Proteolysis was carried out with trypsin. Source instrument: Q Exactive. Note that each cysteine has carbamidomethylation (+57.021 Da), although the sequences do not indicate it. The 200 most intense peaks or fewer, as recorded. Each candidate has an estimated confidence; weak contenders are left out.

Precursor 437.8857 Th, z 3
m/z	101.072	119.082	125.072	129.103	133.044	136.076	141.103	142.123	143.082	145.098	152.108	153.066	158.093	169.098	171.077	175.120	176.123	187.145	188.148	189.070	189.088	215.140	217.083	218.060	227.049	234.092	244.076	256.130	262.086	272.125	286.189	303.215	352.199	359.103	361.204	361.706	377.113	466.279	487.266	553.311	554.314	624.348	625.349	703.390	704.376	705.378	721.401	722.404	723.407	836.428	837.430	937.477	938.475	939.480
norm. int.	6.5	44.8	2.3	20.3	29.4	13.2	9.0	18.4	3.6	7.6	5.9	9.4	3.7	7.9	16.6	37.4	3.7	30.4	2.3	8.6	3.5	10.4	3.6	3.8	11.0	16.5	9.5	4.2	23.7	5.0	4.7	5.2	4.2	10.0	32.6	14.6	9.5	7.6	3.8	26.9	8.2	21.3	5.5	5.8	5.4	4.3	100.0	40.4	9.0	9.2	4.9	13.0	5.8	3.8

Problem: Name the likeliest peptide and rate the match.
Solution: ITCTDPASYKR (very high)

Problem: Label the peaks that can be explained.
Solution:
imm(C(cam)): 133.044
imm(Y): 136.076
internal PA-CO: 141.103
y1-NH3: 158.093
internal PA: 169.098
y1: 175.120
y1 isotope: 176.123
a2: 187.145
a2 isotope: 188.148
internal TD-CO: 189.088
b2: 215.140
internal TD: 217.083
internal TC-CO: 234.092
internal TC-H2O: 244.076
internal PAS: 256.130
internal TC: 262.086
y2-NH3: 286.189
y2: 303.215
y6-H2O++: 352.199
internal CTD-H2O: 359.103
y6++: 361.204
y6++ isotope: 361.706
internal CTD: 377.113
y3: 466.279
y4: 553.311
y4 isotope: 554.314
y5: 624.348
y5 isotope: 625.349
y6-H2O: 703.390
y6-NH3: 704.376
y6-NH3 isotope: 705.378
y6: 721.401
y6 isotope: 722.404
y6 2nd isotope: 723.407
y7: 836.428
y7 isotope: 837.430
y8: 937.477
y8 isotope: 938.475
y8 2nd isotope: 939.480